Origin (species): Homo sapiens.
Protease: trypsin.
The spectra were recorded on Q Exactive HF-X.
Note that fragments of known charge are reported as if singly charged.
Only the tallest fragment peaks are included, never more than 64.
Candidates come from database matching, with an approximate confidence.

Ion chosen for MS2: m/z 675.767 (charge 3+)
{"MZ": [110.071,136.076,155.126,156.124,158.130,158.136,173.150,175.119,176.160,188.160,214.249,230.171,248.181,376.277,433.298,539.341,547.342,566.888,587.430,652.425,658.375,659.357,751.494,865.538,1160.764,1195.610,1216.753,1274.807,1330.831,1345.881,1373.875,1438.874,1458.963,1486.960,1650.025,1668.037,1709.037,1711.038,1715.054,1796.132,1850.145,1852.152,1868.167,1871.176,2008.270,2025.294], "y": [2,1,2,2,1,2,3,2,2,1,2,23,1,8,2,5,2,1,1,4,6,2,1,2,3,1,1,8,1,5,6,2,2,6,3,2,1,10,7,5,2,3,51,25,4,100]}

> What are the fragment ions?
{"376.277": "y1", "539.341": "y2", "652.425": "y3", "751.494": "y4", "865.538": "y5", "1438.874": "y8", "587.430": "b1", "1160.764": "b4", "1274.807": "b5", "1373.875": "b6", "1486.960": "b7", "1650.025": "b8", "1345.881": "a6", "1458.963": "a7", "2025.294": "precursor", "136.076": "immonium Y", "230.171": "intact tag"}

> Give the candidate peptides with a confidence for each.
  [TMT6plex]-K[TMT6plex]SK[TMT6plex]ENVLYK[TMT6plex]	0.99

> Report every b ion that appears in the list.
b1, b4, b5, b6, b7 and b8.